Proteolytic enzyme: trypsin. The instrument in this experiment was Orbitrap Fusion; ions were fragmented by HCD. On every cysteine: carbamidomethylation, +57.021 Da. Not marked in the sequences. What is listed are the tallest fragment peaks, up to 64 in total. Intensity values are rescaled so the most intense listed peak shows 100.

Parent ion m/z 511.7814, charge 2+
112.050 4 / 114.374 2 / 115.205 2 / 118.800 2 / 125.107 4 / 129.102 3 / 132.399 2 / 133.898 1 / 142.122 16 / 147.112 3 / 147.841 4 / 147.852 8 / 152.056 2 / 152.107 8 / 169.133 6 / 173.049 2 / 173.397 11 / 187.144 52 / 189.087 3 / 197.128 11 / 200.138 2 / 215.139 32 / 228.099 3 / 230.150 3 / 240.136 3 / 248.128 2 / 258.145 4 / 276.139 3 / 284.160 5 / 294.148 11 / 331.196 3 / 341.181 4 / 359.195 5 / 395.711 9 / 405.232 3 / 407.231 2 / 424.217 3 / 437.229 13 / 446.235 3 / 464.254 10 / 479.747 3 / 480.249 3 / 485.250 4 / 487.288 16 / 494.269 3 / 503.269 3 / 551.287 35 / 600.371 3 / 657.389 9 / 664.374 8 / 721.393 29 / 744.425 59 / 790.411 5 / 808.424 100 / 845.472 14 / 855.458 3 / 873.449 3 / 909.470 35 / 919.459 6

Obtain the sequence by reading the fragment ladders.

Precursor neutral mass is 1021.548 Da (m/z 511.7814, charge state 2+).

The y series goes from the C-terminus, and its starting value is water plus a proton (19.018):
y1 147.112: +128.094 = K
y2 294.148: +147.036 = M(+15.99)
y3 407.231: +113.083 = L/I
y4 464.254: +57.023 = G
y5 551.287: +87.033 = S
y6 664.374: +113.087 = L/I
y7 721.393: +57.019 = G
y8 808.424: +87.031 = S
y9 909.470: +101.046 = T
What is left from the last y ion to MH+: 113.09 = L/I

From a start of one proton (1.007), the b ions read from the N-terminal end:
b2 215.139: +214.132 = a gap that may be L/I + T (this step gives no order)
b4 359.195: +144.056 = a gap that may be G + S (this step gives no order)

LTSGLSGLM[Oxidation]K is the matched peptide, and its calculated mass is 1021.548 Da. The steps do not tell L from I, so the letters chosen there are not shown by the ladders.

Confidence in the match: 99%
Peak labels:
ion	m/z
y1-H2O	129.10
y1	147.11
a2	187.14
int TS	189.09
b2-H2O	197.13
b2	215.14
y2-CH4SO	230.15
int SGL-H2O	240.14
int SGL	258.15
y2-H2O	276.14
b3-H2O	284.16
y2	294.15
a4	331.20
b4-H2O	341.18
b4	359.20
y8-H2O++	395.71
y3	407.23
y9-H2O++	446.24
y4	464.25
y5-CH4SO	487.29
precursor-NH3++	503.27
y5	551.29
y6-CH4SO	600.37
y7-CH4SO	657.39
y6	664.37
y7	721.39
y8-CH4SO	744.43
y8-H2O	790.41
y8	808.42
y9-CH4SO	845.47
y9	909.47